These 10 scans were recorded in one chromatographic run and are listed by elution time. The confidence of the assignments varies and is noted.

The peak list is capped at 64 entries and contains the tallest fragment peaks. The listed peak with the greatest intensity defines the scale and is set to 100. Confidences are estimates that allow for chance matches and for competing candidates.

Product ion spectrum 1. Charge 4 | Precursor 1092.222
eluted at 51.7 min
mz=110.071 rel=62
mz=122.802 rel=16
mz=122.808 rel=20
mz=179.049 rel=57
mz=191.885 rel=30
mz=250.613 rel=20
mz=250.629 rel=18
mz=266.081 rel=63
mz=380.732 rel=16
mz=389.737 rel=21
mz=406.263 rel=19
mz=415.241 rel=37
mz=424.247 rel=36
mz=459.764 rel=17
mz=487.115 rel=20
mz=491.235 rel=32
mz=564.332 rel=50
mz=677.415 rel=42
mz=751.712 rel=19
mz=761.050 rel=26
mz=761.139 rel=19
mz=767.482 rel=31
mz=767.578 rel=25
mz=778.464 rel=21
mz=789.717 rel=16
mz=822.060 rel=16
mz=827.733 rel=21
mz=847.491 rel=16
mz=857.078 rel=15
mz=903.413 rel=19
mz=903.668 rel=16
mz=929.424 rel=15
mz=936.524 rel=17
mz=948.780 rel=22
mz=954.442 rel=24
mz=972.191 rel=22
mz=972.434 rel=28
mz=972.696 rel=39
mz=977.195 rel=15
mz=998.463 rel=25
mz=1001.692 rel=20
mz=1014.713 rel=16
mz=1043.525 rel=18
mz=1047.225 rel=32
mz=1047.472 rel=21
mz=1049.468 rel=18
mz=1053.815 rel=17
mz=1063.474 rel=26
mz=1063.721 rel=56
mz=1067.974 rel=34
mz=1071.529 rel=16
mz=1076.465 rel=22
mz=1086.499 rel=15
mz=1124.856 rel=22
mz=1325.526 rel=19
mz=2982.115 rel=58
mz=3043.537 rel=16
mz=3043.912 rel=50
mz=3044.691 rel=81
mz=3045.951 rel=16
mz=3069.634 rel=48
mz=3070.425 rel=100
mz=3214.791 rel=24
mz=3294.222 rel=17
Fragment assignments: 266.081 y2, 110.071 imm. H, 179.049 y1, 564.332 b3, 677.415 b4, 778.464 b5, 406.263 b1, 847.491 b6-H3PO4
Candidates:
1. [TMTpro]-TASLTS[Phospho]ASSVDGSRPQPC[Carbamidomethyl]AHSDSSEGM[Oxidation]GQVNHTMEVSC[Carbamidomethyl] at M+1 55%
Observed mass: 4364.859 Da (M+1 peak)

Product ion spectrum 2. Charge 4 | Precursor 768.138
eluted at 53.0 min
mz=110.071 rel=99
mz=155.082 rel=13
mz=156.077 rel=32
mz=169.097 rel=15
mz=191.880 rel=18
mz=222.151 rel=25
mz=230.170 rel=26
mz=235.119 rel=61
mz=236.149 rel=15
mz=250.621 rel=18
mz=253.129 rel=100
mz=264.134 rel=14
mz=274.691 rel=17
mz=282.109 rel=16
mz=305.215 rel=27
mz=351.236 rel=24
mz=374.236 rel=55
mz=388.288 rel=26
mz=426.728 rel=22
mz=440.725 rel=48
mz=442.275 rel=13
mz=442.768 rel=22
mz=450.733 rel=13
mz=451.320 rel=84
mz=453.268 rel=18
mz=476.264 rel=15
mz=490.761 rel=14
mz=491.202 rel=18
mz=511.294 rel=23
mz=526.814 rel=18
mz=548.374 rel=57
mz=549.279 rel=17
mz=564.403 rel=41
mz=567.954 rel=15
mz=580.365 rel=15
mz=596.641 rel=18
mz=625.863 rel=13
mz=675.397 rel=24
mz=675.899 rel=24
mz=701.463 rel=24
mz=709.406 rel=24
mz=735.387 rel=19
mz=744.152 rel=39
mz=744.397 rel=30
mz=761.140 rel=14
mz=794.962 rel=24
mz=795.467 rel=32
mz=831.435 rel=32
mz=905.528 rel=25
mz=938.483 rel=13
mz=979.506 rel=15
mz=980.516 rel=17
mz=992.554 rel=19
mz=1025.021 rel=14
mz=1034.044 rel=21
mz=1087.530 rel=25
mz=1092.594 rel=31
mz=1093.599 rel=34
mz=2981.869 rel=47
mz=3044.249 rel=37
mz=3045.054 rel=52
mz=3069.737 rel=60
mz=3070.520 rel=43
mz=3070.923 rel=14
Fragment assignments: 110.071 imm. H, 451.320 y1, 305.215 whole tag, 905.528 y5, 709.406 y3, 992.554 y6, 453.268 y5^2, 580.365 y2, 1025.021 y16-NH3^2
Candidates:
1. [TMTpro]-S[Phospho]PPPSGPPSAAHTPFHQSPVEEK[TMTpro] 55%
Observed mass: 3068.523 Da

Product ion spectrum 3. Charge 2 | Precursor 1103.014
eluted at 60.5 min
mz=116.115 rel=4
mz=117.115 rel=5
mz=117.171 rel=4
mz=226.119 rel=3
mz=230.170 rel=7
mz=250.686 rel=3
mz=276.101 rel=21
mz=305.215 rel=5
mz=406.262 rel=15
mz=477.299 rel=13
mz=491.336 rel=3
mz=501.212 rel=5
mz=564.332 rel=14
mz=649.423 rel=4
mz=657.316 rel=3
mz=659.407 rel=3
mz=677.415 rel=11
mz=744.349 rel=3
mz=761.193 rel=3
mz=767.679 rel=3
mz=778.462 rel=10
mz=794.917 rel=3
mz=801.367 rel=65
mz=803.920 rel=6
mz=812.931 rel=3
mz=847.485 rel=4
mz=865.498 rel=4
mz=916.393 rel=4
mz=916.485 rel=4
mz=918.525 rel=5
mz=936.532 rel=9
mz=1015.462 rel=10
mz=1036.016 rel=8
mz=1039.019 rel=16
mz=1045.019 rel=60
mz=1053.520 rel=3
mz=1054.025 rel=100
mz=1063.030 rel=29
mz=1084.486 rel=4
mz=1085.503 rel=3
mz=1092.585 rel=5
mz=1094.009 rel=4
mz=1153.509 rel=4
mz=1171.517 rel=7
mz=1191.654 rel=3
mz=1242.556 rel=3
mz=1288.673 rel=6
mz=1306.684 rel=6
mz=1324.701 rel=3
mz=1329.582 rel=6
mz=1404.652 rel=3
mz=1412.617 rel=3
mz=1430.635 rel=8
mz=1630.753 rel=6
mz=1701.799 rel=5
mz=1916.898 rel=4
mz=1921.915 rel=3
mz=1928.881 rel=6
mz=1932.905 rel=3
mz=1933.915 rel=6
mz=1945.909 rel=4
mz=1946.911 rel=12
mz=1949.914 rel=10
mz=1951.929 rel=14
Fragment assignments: 1054.025 precursor-H3PO4^2, 801.367 y7, 276.101 y2, 406.262 b1, 564.332 b3, 477.299 b2, 677.415 b4, 778.462 b5, 1015.462 y9, 936.532 b7, 1430.635 y14-H3PO4, 1171.517 y11-H3PO4, 1306.684 b11-H3PO4, 1329.582 y13-H3PO4, 1630.753 y16-H3PO4, 803.920 b14-H3PO4^2, 918.525 b7-H2O, 1701.799 y17-H3PO4, 501.212 y4, 1092.585 b9-H3PO4, 305.215 whole tag, 865.498 b6, 916.393 y8, 1094.009 precursor-H2O^2, 847.485 b6-H2O, 1084.486 y10-H3PO4, 649.423 a4, 916.485 b16-H3PO4^2, 659.407 b4-H2O, 744.349 y6, 1404.652 b11, 226.119 int(PQ), 657.316 y5, 1191.654 b10-H3PO4, 1242.556 y12-H3PO4
Candidates:
1. [TMTpro]-TASLTSASS[Phospho]VDGSRPQPC[Carbamidomethyl] 85%
2. [TMTpro]-TASLTSAS[Phospho]SVDGSRPQPC[Carbamidomethyl] 15%
Too few site-determining ions to place the modification firmly.
Theoretical neutral mass: 2204.0105 Da
Share of listed intensity explained: 62%
Observed mass: 2204.013 Da
Stretches of unproven order: S8-S9, P15-Q16, P17-C18

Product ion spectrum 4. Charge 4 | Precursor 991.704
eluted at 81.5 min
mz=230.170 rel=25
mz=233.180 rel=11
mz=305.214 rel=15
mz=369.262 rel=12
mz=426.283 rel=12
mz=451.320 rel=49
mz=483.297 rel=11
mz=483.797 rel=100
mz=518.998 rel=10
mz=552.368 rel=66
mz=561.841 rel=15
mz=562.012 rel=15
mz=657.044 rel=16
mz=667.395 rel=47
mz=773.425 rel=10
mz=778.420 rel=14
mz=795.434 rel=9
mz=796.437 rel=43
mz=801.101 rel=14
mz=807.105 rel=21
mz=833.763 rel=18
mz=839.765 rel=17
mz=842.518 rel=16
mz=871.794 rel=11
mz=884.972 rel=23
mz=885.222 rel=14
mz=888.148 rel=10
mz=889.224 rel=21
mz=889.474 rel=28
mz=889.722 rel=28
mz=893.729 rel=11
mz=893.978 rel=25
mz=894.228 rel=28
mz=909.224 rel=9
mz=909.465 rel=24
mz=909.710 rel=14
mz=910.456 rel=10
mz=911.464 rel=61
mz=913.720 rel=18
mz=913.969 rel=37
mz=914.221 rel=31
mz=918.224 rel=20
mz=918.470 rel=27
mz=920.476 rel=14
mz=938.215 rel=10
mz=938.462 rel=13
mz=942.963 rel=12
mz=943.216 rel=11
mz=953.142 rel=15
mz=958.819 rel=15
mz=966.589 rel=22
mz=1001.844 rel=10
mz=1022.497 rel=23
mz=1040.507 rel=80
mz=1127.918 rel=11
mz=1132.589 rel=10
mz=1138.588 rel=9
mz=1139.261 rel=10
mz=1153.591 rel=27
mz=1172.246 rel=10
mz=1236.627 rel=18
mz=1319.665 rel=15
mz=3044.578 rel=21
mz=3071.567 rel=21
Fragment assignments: 483.797 b3^2, 1040.507 y6, 552.368 y2, 911.464 y5, 451.320 y1, 667.395 y3, 796.437 y4, 1153.591 y7, 1022.497 y6-H2O, 966.589 b3, 1236.627 y8-H3PO4, 842.518 b7^2, 562.012 b7^3, 561.841 b5^2, 305.214 whole tag, 778.420 y4-H2O, 426.283 b2^2, 369.262 b1^2, 518.998 b6^3
Candidates:
1. [TMTpro]-K[TMTpro]NDGVK[TMTpro]ES[Phospho]S[Phospho]ES[Phospho]TNTT[Phospho]IEDEDTK[TMTpro] 20%
2. [TMTpro]-K[TMTpro]NDGVK[TMTpro]ESS[Phospho]ES[Phospho]T[Phospho]NTT[Phospho]IEDEDTK[TMTpro] 15%
3. [TMTpro]-K[TMTpro]NDGVK[TMTpro]ES[Phospho]S[Phospho]EST[Phospho]NTT[Phospho]IEDEDTK[TMTpro] 10%
4. [TMTpro]-K[TMTpro]NDGVK[TMTpro]ES[Phospho]SES[Phospho]T[Phospho]NTT[Phospho]IEDEDTK[TMTpro] 10%
Too few site-determining ions to place the modification firmly.
Observed mass: 3962.787 Da

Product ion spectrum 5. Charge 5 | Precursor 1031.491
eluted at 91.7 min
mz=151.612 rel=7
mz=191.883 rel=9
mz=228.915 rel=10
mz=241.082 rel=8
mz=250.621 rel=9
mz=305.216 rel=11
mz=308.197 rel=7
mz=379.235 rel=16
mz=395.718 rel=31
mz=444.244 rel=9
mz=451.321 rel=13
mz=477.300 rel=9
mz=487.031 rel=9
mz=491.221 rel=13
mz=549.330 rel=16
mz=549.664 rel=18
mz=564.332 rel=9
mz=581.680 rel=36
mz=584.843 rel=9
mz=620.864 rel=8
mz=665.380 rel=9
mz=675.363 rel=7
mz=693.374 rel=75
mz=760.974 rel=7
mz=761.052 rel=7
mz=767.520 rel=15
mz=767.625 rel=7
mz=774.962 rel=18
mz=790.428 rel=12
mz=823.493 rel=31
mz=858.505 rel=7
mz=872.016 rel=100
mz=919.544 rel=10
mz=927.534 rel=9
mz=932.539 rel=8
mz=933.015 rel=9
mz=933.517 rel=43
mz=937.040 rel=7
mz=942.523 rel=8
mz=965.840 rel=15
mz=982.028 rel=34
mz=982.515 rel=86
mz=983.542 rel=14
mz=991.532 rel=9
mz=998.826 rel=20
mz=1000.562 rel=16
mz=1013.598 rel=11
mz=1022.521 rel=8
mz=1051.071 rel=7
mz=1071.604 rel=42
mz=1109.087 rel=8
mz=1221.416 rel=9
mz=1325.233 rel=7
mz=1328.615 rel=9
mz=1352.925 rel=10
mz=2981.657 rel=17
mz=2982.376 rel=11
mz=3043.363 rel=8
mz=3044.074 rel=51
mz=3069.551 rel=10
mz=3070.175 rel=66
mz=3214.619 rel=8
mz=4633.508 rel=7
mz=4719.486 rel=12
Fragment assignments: 872.016 y13^2, 693.374 b4, 1071.604 b8, 581.680 y13^3, 823.493 y12^2, 774.962 y11^2, 549.664 y12^3 iso1, 1000.562 b7, 549.330 y12^3, 379.235 int(PPLA), 451.321 y1, 790.428 b5, 305.216 whole tag, 477.300 b2, 564.332 b3, 584.843 y7^2, 927.534 y14-H2O^2, 665.380 a4, 675.363 b4-H2O, 1051.071 y16^2, 308.197 int(PPL)
Candidates:
1. [TMTpro]-TASEPPLAPPVS[Phospho]EEEDEEEEEEEDDNEPPPVIAPRPEHTK[TMTpro] at M+1 85%
Theoretical neutral mass: 5151.3742 Da
Share of listed intensity explained: 41%
Observed mass: 5152.419 Da (M+1 peak)
Stretches of unproven order: T1-A2, P6-L7, P9-D24, D25-E27, P30-A33, P34-T39

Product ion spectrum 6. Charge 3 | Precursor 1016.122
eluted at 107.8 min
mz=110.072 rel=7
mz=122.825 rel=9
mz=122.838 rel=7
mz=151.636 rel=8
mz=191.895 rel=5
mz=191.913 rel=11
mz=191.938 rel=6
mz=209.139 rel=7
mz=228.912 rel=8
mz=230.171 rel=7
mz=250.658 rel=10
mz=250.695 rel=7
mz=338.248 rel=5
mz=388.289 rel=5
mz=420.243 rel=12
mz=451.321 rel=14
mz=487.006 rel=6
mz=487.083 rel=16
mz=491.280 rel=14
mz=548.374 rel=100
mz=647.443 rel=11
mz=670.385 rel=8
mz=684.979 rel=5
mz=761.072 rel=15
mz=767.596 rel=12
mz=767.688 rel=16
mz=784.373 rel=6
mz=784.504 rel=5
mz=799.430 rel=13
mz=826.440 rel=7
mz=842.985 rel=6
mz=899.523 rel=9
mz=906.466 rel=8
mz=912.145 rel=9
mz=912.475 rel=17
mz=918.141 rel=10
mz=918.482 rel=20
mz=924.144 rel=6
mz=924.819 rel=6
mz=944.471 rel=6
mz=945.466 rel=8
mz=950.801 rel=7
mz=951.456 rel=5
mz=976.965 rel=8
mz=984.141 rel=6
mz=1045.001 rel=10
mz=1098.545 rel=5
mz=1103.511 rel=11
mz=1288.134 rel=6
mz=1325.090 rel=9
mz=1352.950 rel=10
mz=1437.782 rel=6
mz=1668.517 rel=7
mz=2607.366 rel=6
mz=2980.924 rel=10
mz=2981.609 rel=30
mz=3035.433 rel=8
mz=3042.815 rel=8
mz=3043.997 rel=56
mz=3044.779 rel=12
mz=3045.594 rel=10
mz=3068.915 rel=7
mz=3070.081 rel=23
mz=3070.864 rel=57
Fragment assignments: 548.374 y2, 451.321 y1, 799.430 b4, 420.243 b1, 647.443 y3, 899.523 y5, 670.385 b3, 110.072 imm. H, 784.504 y4
Candidates:
1. [TMTpro]-DLHES[Phospho]S[Phospho]FS[Phospho]LSGSQIDDHVPK[TMTpro] 15%
2. [TMTpro]-DLHES[Phospho]S[Phospho]FSLS[Phospho]GSQIDDHVPK[TMTpro] 10%
3. [TMTpro]-DLHES[Phospho]S[Phospho]FSLSGS[Phospho]QIDDHVPK[TMTpro] 10%
4. [TMTpro]-DLHES[Phospho]SFS[Phospho]LS[Phospho]GSQIDDHVPK[TMTpro] 10%
Too few site-determining ions to place the modification firmly.
Observed mass: 3045.344 Da

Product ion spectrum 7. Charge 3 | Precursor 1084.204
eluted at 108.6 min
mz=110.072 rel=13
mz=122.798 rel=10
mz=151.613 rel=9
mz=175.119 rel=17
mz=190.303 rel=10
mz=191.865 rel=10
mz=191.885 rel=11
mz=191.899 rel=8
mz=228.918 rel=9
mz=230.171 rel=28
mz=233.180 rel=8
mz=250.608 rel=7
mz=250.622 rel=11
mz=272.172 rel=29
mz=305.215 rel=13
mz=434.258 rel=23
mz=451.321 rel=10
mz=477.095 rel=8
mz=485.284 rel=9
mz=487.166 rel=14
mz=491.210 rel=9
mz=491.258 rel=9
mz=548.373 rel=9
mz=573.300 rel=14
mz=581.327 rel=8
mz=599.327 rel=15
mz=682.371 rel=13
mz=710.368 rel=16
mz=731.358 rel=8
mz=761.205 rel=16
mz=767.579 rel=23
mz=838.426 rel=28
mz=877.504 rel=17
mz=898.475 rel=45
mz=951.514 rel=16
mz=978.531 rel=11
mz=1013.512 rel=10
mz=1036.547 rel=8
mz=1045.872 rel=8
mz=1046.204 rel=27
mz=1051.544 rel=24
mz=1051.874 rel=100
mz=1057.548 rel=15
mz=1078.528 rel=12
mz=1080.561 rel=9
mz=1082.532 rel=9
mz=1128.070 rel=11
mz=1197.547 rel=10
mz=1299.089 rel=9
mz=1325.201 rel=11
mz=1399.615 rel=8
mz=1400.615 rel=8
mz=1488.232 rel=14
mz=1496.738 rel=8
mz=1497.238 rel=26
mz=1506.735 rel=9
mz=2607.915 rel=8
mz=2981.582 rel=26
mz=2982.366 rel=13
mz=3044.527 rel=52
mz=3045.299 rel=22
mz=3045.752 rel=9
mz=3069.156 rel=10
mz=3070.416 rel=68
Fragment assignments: 898.475 y8, 272.172 y2, 838.426 b4, 1051.544 precursor-H3PO4^3, 434.258 b1, 877.504 b9^2, 175.119 y1, 710.368 b3, 951.514 b5, 599.327 y5, 305.215 whole tag, 682.371 a3, 1078.528 precursor-NH3^3, 978.531 b11^2, 1128.070 b14-H3PO4^2, 1197.547 y11-H3PO4, 1013.512 y9, 485.284 y4, 1082.532 y10-H3PO4, 1080.561 b6, 1400.615 y13-H3PO4 iso1, 1399.615 y13-H3PO4, 581.327 b2
Candidates:
1. [TMTpro]-EFEQIEQLK[TMTpro]SDDS[Phospho]N[Deamidated]GIENNVPR 90%
Theoretical neutral mass: 3249.5688 Da
Share of listed intensity explained: 34%
Observed mass: 3249.590 Da
Stretches of unproven order: Q7-K9, S10-D11, D12-S13, G15-E17, N19-V20

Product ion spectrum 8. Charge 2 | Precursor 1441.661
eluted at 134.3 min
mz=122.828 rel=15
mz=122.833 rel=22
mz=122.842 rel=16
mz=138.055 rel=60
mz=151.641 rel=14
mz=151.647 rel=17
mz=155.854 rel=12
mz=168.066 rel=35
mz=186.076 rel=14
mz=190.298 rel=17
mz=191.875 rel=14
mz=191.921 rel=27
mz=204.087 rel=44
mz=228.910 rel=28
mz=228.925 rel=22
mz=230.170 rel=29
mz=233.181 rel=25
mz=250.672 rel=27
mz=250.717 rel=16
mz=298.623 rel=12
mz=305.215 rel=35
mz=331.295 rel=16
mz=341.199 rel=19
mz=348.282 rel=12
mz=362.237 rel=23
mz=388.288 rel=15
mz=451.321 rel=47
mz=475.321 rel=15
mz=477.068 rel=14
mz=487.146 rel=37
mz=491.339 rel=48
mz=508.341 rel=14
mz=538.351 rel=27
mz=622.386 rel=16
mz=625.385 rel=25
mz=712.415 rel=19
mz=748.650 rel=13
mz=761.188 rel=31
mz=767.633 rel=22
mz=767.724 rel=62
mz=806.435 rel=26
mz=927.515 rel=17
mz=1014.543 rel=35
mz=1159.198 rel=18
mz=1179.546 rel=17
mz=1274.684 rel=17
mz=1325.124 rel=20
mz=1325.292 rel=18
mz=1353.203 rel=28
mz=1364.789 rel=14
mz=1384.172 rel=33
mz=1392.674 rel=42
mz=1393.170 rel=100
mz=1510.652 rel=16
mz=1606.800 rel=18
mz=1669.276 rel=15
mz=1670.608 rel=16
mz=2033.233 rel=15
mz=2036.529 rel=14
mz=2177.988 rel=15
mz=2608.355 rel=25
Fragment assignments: 1393.170 precursor-H3PO4^2 iso1, 451.321 y1, 1392.674 precursor-H3PO4^2, 1014.543 y7, 305.215 whole tag, 538.351 y2, 806.435 b5-H3PO4, 625.385 y3, 362.237 b1, 712.415 y4, 927.515 y6, 1274.684 y9, 1179.546 b8-H3PO4, 1510.652 b11-H3PO4, 622.386 b3, 475.321 b2
Candidates:
1. [TMTpro]-GLFS[Phospho]DEEDSEDLFSSQSSSK[TMTpro] 98%
Theoretical neutral mass: 2881.3040 Da
Share of listed intensity explained: 32%
Observed mass: 2881.307 Da
Stretches of unproven order: S4-D11, L12-F13, S15-Q16

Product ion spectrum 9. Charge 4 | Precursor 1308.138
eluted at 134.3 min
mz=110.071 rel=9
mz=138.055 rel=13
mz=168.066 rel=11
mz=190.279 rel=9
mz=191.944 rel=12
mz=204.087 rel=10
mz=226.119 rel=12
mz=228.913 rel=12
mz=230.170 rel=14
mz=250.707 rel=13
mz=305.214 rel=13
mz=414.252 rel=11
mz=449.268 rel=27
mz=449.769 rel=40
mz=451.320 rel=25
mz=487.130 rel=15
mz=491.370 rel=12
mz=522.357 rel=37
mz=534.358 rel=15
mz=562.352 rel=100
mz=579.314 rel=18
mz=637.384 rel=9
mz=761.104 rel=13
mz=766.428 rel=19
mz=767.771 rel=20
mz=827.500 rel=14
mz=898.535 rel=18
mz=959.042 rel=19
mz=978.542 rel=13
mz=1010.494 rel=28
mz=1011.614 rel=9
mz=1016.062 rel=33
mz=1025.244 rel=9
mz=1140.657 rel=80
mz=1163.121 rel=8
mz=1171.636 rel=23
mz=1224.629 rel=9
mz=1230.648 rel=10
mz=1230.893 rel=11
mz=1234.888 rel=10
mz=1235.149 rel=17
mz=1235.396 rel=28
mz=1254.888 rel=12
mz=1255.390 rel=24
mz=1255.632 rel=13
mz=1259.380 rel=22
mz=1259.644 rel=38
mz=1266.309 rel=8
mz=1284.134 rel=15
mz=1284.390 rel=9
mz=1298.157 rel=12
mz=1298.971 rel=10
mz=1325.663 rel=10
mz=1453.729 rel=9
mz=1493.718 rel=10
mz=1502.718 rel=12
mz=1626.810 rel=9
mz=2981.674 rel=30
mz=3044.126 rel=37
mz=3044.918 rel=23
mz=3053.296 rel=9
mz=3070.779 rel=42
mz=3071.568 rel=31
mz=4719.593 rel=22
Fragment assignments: 562.352 b3, 1140.657 b9, 522.357 y2, 1016.062 b17^2, 1010.494 y6, 449.268 b2, 451.320 y1, 1171.636 b20^2, 766.428 y4, 959.042 b16^2, 898.535 b7, 579.314 int(PPAALE), 534.358 a3, 827.500 b6, 305.214 whole tag, 226.119 int(PQ), 1011.614 b8, 1025.244 b24^3, 1224.629 y8, 110.071 imm. H, 637.384 y3, 1163.121 b20-NH3^2
Candidates:
1. [TMTpro]-GSLPPAALEPQTTVIHNPVDGIK[TMTpro]ES[Phospho]S[Phospho]DS[Phospho]TNTTIEDEDAK[TMTpro] 30%
2. [TMTpro]-GSLPPAALEPQTTVIHNPVDGIK[TMTpro]ES[Phospho]SDS[Phospho]T[Phospho]NTTIEDEDAK[TMTpro] 15%
3. [TMTpro]-GSLPPAALEPQTTVIHNPVDGIK[TMTpro]ES[Phospho]S[Phospho]DST[Phospho]NTTIEDEDAK[TMTpro] 15%
4. [TMTpro]-GSLPPAALEPQTTVIHNPVDGIK[TMTpro]ESS[Phospho]DS[Phospho]T[Phospho]NTTIEDEDAK[TMTpro] 15%
Too few site-determining ions to place the modification firmly.
Observed mass: 5228.523 Da

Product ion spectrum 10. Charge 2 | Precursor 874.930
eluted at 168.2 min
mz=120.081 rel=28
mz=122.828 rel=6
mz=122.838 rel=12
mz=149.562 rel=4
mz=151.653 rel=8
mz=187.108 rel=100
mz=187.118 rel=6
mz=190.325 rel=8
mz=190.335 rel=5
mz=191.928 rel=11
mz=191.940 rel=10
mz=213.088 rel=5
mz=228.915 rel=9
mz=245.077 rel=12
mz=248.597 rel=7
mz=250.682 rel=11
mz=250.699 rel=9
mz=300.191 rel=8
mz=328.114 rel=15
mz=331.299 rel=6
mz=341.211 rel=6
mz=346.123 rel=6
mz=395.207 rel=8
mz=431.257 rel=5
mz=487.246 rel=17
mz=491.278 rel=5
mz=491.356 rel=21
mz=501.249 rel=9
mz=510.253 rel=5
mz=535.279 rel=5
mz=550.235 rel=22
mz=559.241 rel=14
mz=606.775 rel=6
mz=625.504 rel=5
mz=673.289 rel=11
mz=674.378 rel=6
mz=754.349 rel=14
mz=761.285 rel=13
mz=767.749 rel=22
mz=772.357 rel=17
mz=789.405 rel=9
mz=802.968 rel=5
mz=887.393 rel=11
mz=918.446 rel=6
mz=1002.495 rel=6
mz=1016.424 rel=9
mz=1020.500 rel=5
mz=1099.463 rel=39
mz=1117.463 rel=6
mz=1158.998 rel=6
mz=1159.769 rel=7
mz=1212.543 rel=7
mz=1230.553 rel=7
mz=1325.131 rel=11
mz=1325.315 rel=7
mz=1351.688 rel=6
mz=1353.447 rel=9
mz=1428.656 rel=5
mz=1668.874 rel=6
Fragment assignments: 187.108 y2, 1099.463 y10-H2O, 550.235 y10-H2O^2, 328.114 int(DPD), 559.241 y10^2, 673.289 y12^2, 1016.424 y9, 395.207 y4, 1230.553 y11, 1212.543 y11-H2O, 606.775 y11-H2O^2, 918.446 y9-H3PO4, 346.123 y6^2, 1117.463 y10, 510.253 y10-H3PO4^2
Candidates:
1. [TMTpro]-VDLTLDPDT[Phospho]AHPA 90%
2. [TMTpro]-VDLT[Phospho]LDPDTAHPA 5%
Too few site-determining ions to place the modification firmly.
Theoretical neutral mass: 1747.8354 Da
Share of listed intensity explained: 39%
Observed mass: 1747.845 Da
Stretches of unproven order: L5-P7, D8-T9, A10-H11, P12-A13

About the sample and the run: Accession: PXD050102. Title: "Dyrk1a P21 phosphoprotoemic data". Organism of origin: Mus musculus. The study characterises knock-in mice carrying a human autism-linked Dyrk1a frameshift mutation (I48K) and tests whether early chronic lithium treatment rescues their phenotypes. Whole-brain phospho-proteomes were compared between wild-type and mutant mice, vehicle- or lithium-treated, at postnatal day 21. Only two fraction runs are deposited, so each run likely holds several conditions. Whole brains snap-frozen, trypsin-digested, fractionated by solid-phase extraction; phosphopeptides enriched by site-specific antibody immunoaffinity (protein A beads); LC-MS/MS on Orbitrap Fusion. Sample details: material: whole brain; time: postnatal day 21; extract: phosphopeptide immunoaffinity enrichment. Enzyme: trypsin. For these measurements the instrument was Orbitrap Fusion and fragmentation was done by HCD.